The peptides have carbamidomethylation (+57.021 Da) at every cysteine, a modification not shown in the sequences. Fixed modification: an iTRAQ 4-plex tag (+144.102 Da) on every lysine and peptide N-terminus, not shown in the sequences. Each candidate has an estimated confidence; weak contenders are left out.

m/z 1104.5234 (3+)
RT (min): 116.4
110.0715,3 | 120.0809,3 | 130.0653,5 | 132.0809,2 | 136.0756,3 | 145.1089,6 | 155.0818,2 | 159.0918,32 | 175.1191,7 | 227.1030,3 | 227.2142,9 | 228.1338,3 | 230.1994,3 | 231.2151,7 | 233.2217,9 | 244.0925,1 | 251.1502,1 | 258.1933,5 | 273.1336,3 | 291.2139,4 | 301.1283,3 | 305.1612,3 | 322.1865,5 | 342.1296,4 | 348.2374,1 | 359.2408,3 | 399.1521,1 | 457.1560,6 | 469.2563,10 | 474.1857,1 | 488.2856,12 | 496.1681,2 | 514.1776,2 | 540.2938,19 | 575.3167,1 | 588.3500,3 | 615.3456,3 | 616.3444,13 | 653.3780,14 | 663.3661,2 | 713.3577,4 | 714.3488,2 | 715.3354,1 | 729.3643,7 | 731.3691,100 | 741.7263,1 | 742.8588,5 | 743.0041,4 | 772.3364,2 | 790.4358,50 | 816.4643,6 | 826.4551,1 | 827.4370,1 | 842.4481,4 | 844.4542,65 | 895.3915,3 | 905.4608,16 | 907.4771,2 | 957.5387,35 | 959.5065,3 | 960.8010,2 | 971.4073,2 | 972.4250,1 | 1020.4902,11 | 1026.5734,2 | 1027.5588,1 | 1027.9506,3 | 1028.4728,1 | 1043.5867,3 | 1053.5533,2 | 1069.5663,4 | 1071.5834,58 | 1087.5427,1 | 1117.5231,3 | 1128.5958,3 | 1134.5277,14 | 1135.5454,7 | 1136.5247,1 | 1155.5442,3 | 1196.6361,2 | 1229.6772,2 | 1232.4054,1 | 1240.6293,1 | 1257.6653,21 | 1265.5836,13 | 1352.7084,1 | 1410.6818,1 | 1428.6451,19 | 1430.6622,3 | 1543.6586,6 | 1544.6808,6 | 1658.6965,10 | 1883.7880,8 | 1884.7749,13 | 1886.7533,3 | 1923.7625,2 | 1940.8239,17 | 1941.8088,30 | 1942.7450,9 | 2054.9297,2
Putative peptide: LTEQDILNWIGPEDDYMNDDHLAFFR
Estimated confidence: high
Also possible: none close
Theoretical neutral mass: 3310.5363 Da
Bond coverage: 24 of 25
From protein: RNA polymerase-binding transcription factor DksA (dksA, A0A1D3HH88)
Position in protein: 4-29
Species: Neisseria gonorrhoeae
Order not fixed by the main ion series: P12-E13
Peak identities: 110.0715: imm(H), 120.0809: imm(F), 136.0756: imm(Y), 145.1089: tag ion, 155.0818: int(GP), 159.0918: imm(W), 175.1191: y1, 227.1030: int(PE), 228.1338: int(LN), 230.1994: a1, 244.0925: int(QD), 251.1502: int(HL), 258.1933: b1, 273.1336: int(NW-CO), 301.1283: int(NW), 305.1612: y2-NH3, 322.1865: y2, 342.1296: int(PED), 359.2408: b2, 399.1521: int(GPED), 457.1560: int(PEDD), 469.2563: y3, 474.1857: int(TEQD), 488.2856: b3, 540.2938: y4, 588.3500: a4, 616.3444: b4, 653.3780: y5, 713.3577: b5-H2O, 714.3488: b5-NH3, 731.3691: b5, 772.3364: y12++, 790.4358: y6, 816.4643: a6, 844.4542: b6, 905.4608: y7, 957.5387: b7, 971.4073: y16++, 1020.4902: y8, 1027.9506: y17++, 1043.5867: a8, 1071.5834: b8, 1134.5277: y9, 1240.6293: b9-NH3, 1257.6653: b9, 1265.5836: y10, 1428.6451: y11, 1543.6586: y12, 1658.6965: y13, 1884.7749: y15, 1941.8088: y16

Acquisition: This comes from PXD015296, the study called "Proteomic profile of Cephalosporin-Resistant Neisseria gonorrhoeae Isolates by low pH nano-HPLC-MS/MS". organism=Neisseria gonorrhoeae. The study compares the whole-cell proteomes of three extended-spectrum cephalosporin-resistant Neisseria gonorrhoeae clinical isolates with the susceptible reference strain ATCC 49226 to explore resistance mechanisms. All four strains were labelled with iTRAQ 4plex, mixed, and fractionated by high-pH reversed-phase chromatography before low-pH nano-LC-MS/MS. Conditions of this sample: material: cells; medium: GC agar; time: 20 h growth; extract: whole-cell lysate, tryptic peptides; itraq channels: reference strain ATCC 49226 (114) and three cephalosporin-resistant clinical isolates (115, 116, 117). Enzyme: trypsin. The instrument used was Q Exactive.